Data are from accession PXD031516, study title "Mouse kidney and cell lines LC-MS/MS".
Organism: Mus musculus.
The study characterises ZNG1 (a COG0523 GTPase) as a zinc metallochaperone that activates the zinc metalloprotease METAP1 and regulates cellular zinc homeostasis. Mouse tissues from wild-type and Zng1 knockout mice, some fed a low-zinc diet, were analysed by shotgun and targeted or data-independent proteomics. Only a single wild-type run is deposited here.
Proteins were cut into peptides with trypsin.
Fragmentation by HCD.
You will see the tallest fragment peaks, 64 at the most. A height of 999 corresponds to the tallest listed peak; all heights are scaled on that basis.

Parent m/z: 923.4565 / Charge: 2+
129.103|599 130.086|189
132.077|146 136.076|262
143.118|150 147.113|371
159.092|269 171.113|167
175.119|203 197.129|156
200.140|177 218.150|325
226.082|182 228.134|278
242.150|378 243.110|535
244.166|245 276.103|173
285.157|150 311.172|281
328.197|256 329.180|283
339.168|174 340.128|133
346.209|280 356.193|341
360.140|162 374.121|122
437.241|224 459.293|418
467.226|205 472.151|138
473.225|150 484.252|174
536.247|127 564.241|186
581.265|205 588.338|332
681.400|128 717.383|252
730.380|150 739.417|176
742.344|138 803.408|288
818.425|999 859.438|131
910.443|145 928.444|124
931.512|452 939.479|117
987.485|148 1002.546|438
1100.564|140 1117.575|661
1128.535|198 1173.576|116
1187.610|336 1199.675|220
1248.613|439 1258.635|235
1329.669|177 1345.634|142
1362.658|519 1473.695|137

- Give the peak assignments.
  129.103 -> y1-H2O, 130.086 -> y1-NH3, 143.118 -> int. GL-CO, 147.113 -> y1, 171.113 -> int. GL, 200.140 -> y2-H2O, 218.150 -> y2, 228.134 -> int. LN, 242.150 -> b3, 243.110 -> int. NQ, 285.157 -> int. GLN, 328.197 -> y3-H2O, 329.180 -> y3-NH3, 339.168 -> b4-NH3, 346.209 -> y3, 356.193 -> b4, 360.140 -> int. TEE, 459.293 -> y4, 467.226 -> b5-NH3, 473.225 -> int. ITEE, 484.252 -> b5, 581.265 -> b6-NH3, 588.338 -> y5, 717.383 -> y6, 818.425 -> y7, 931.512 -> y8, 1002.546 -> y9, 1117.575 -> y10, 1248.613 -> y11, 1345.634 -> y12-NH3, 1362.658 -> y12, 1473.695 -> y13-NH3

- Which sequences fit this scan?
  AGLNQNMDAITEELQAK, confident, 99%

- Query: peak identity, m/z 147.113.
  The peak at m/z 147.113 is y1: the last residue (K), charge 1+.

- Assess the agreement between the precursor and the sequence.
  The expected m/z is 923.4542, making the error +2.5 ppm.